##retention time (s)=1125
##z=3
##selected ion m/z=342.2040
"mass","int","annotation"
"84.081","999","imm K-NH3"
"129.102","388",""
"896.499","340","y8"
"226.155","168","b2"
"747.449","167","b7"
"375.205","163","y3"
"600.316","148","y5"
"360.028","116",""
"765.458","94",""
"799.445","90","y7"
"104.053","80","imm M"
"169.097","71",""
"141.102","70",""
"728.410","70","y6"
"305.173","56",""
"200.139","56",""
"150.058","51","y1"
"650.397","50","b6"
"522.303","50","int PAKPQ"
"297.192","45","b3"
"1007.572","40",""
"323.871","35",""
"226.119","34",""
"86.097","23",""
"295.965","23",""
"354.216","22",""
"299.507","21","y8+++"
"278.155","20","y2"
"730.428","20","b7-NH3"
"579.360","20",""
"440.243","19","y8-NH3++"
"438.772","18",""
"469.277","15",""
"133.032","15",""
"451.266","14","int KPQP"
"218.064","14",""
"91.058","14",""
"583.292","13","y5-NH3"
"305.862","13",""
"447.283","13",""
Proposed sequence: KPAKPQPKM, firm, 99%
Modified residues: none
Monoisotopic mass: 1023.5899 Da
Mass error: +0.2 ppm
Share of listed intensity explained: 69%
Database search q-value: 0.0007
From protein: YTH domain-containing family protein 1 (YTHDF1, Q9BYJ9)
Protein positions: 240-248
Observed mass: 1023.590 Da

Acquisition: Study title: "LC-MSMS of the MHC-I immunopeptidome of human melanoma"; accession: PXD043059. Sample from Homo sapiens. Sample details: extract: MHC class I immunoprecipitated peptides. The samples were not digested with a protease. Measured on orbitrap.